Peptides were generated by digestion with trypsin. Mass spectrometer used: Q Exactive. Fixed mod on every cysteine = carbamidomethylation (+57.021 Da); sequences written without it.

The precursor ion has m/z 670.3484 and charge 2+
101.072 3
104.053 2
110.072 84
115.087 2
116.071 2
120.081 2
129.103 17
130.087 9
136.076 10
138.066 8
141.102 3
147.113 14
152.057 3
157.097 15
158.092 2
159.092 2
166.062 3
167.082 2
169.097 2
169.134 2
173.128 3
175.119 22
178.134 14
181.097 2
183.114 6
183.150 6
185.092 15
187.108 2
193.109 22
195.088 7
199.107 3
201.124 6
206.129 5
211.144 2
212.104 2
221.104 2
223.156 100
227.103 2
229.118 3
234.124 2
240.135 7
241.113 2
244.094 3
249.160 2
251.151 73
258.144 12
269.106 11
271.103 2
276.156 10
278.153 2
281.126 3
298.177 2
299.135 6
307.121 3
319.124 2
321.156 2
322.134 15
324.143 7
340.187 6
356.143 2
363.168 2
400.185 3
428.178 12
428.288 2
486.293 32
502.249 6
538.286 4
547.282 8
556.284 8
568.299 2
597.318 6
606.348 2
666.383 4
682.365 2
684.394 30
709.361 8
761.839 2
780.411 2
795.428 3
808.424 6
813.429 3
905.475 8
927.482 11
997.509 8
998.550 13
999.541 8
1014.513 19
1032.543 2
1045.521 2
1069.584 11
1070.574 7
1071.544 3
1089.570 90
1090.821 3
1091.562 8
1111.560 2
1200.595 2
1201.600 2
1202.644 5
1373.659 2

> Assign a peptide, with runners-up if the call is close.
1. LDPSNEPTPLEK [0.90]

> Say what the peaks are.
129.103 y1-18
130.087 y1-17
147.113 y1
201.124 a2
229.118 b2
258.144 y2-18
276.156 y2
298.177 a3
486.293 y4
547.282 y10-18^2
556.284 y10^2
666.383 y6-18
684.394 y6
795.428 y7-18
813.429 y7
927.482 y8
1014.513 y9
1111.560 y10

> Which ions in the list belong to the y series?
y1, y2, y4, y6, y7, y8, y9 and y10.

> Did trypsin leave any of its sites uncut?
No, none.